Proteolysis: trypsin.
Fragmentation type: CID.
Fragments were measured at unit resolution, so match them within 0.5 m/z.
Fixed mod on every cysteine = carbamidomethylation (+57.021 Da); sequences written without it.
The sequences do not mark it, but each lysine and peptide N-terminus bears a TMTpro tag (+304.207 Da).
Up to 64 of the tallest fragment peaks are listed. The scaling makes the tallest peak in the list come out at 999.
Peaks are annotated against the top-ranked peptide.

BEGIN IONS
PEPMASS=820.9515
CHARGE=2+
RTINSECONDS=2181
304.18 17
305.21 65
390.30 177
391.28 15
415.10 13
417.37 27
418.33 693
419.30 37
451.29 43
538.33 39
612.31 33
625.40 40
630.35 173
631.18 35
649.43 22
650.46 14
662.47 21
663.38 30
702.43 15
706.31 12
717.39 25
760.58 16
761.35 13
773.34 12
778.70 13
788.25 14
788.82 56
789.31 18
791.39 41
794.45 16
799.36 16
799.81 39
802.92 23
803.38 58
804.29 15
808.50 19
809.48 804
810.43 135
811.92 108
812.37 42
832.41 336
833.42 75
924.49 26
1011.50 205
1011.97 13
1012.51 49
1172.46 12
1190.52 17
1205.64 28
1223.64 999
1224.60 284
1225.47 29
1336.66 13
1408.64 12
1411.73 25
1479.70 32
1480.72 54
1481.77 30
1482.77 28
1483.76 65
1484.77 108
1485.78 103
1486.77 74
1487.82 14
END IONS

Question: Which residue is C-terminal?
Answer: Lysine (K).

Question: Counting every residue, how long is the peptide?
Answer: Residue count: 10.

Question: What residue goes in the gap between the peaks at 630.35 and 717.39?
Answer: The gap amounts to 87.04; the matching residue is serine (S) at residue mass 87.03.

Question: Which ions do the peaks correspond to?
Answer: 390.30 = a1, 418.33 = b1, 419.30 = b1 iso1, 451.29 = y1, 538.33 = y2, 625.40 = y3, 630.35 = b3, 631.18 = b3 iso1, 717.39 = b4, 791.39 = y5-H2O, 809.48 = y5, 810.43 = y5 iso1, 811.92 = parent-H2O^2, 832.41 = b5, 833.42 = b5 iso1, 924.49 = y6, 1011.50 = y7, 1205.64 = y9-H2O, 1223.64 = y9, 1224.60 = y9 iso1

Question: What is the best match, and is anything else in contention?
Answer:
1. IPDSDPSSSK	0.99

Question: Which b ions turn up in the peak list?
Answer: b1, b3, b4 and b5.

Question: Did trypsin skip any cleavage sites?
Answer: No, none.